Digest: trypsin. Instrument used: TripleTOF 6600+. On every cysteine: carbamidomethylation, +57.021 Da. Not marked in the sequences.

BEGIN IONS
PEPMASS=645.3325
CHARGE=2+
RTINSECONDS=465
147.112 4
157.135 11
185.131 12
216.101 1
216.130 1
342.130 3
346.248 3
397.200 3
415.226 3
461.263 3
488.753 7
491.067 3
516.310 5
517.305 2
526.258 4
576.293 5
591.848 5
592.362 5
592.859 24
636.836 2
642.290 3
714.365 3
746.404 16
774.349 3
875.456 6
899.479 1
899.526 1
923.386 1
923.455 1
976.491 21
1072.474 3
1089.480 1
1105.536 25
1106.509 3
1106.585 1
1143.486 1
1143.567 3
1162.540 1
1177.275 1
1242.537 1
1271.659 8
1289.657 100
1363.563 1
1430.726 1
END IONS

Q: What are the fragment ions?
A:
1289.657 → p
1105.536 → y10
976.491 → y9
746.404 → y7
185.131 → b2
157.135 → a2
488.753 → y9++
875.456 → y8
576.293 → y5
147.112 → y1
526.258 → b5-H2O
346.248 → y3
415.226 → b4
461.263 → y4
714.365 → b7
1143.567 → b11

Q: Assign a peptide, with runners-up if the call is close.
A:
1) ALETEGIDDKAK	99%

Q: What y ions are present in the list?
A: y1, y3, y4, y5, y7, y8, y9 and y10.

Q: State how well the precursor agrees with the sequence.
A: The error is -0.5 ppm relative to the theoretical m/z of 645.3328.

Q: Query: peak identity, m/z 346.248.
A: Ion: y3. m/z: 346.248. Corresponds to the last 3 residues (KAK), charge 1+.